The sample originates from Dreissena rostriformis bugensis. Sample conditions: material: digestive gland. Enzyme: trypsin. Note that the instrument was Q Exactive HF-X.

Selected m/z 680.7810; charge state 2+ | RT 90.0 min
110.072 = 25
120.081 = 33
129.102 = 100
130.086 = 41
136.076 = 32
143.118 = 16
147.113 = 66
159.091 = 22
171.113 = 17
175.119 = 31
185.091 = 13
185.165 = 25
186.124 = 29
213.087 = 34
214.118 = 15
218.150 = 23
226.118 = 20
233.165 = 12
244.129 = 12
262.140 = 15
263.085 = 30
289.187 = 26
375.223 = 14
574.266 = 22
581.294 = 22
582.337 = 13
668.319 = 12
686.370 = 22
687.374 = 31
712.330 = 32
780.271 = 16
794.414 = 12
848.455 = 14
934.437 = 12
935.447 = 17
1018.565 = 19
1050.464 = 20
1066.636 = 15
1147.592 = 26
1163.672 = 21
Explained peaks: y1 +K at 147.113, y2 +A at 218.150, y3 +A at 289.187, y5 +YE at 581.294, y6 +M at 712.330, b6 at 780.271, y1-H2O at 129.102, y1-NH3 at 130.086, a2 at 263.085, immonium F at 120.081, immonium Y at 136.076
Possible identities:
  C(+39.99)FDDKMYEAAK (likely, 70%)
Observed mass: 1359.547 Da